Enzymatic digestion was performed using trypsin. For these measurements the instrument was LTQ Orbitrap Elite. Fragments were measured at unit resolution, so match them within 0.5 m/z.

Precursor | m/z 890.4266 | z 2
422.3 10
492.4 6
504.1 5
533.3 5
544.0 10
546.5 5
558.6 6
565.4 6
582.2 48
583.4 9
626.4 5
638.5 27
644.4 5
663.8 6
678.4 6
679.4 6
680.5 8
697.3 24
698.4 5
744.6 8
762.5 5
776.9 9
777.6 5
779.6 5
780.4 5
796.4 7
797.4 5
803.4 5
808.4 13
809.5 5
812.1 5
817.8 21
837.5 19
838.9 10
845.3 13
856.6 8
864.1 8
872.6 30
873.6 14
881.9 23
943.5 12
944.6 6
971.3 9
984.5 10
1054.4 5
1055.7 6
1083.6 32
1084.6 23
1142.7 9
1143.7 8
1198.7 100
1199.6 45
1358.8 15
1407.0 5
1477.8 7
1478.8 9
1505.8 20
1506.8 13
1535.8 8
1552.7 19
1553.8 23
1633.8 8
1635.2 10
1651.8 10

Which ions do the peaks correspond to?
| m/z | ion |
|---|---|
| 582.2 | y(4) |
| 697.3 | y(5) |
| 796.4 | y(6) |
| 943.5 | y(7) |
| 1142.7 | y(9) |
| 1552.7 | y(13) |
| 776.9 | y(13)²⁺ |
| 638.5 | b(6) |
| 837.5 | b(8) |
| 984.5 | b(9) |
| 1083.6 | b(10) |
| 1198.7 | b(11) |
| 1505.8 | b(13) |
| 1633.8 | b(14) |
| 565.4 | y(4)-NH3 |
| 1535.8 | y(13)-NH3 |
| 492.4 | b(5)-NH3 |
| 1055.7 | a(10) |
| 1477.8 | a(13) |
| 422.3 | y(3) or b(4) |
| 1358.8 | y(11) or b(12) |
| 583.4 | y(4)+i |
| 698.4 | y(5)+i |
| 944.6 | y(7)+i |
| 1084.6 | b(10)+i |
| 1143.7 | y(9)+i |
| 1199.6 | b(11)+i |
| 1506.8 | b(13)+i |
| 1553.8 | y(13)+i |

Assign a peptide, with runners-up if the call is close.
ARPPSEAQFVDC[+57.0215]FQK
Probability correct: 99%

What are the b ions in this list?
b6, b8, b9, b10, b11, b13 and b14.

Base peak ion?
m/z 1198.7 is assigned as b(11), that is, the first 11 residues (ARPPSEAQFVD), charge 1+.